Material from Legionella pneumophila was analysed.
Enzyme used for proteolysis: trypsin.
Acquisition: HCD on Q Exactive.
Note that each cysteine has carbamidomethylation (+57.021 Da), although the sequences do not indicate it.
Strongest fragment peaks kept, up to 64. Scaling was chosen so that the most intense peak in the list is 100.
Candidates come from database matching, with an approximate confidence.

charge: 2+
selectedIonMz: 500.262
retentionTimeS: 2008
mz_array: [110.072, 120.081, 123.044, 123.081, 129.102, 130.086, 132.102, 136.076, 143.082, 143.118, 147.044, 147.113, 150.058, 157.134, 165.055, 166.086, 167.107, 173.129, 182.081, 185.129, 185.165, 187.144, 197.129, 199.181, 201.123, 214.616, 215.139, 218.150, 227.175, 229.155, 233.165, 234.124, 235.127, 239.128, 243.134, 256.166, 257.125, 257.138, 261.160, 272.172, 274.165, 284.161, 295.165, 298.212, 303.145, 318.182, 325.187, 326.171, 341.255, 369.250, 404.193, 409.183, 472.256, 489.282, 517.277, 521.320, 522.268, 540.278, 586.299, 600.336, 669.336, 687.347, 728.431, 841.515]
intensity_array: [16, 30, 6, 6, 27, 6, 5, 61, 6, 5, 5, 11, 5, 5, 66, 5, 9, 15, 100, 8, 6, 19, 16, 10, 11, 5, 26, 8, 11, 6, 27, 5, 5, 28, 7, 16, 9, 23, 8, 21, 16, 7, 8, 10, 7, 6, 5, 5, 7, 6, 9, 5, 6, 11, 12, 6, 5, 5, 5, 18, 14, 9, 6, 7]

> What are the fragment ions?
y1 = 182.081; y2 = 295.165; b2 = 261.160; b3 = 318.182; b6 = 517.277; b7-H2O = 586.299; b8-H2O = 687.347; a2 = 233.165; a6 = 489.282; internal-GAGA = 257.125; Imm-F = 120.081; Imm-Y = 136.076

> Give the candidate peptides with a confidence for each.
FIGAGASTIY (99%)

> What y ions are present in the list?
y1 and y2.

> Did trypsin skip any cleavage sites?
None present.